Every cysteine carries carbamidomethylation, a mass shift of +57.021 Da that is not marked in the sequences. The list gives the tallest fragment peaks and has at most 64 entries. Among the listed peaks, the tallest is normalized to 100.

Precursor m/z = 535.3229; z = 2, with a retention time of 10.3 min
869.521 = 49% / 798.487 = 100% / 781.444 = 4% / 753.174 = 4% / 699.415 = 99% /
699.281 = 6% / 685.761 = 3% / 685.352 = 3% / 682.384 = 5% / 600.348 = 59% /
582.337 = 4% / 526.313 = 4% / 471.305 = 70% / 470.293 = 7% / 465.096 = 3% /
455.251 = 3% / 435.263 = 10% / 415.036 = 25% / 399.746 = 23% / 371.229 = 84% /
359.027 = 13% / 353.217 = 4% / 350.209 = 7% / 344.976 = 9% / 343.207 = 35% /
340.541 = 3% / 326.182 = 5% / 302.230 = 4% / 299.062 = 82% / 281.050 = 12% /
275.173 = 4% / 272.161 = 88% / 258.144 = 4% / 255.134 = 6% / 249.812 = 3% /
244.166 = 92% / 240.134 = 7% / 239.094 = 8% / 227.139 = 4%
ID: K(+72.02)AVVEKPAR
Chance of being right: 90%
Also possible: none
Monoisotopic mass: 1068.6291 Da
Protein: Pre-mRNA-splicing factor ATP-dependent RNA helicase DHX16 (DHX16, O60231)
Protein positions: 73-81
Order not shown by the fragments: P7-R9
Ion assignments: y(3) = 343.207 | y(4) = 471.305 | y(5) = 600.348 | y(6) = 699.415 | y(6)^2 = 350.209 | y(7) = 798.487 | y(7)^2 = 399.746 | y(8) = 869.521 | y(8)^2 = 435.263 | b(2) = 272.161 | b(3) = 371.229 | b(4) = 470.293 | y(3)-17 = 326.182 | y(5)-18 = 582.337 | y(6)-17 = 682.384 | b(2)-17 = 255.134 | b(3)-18 = 353.217 | b(4)-17^2 = 227.139 | a(2) = 244.166 | p-18^2 = 526.313 | internal EK-18 = 240.134 | internal EK = 258.144

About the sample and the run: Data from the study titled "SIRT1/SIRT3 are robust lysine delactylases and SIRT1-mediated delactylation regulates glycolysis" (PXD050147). Taxon: Homo sapiens. Sample conditions: strain: HepG2; material: cells; health: hepatoblastoma; genotype: SIRT1 knockout; extract: lysine lactylation peptide enrichment (pan anti-Kla). Digestion protease: trypsin. Which instrument and fragmentation? Q Exactive HF and HCD.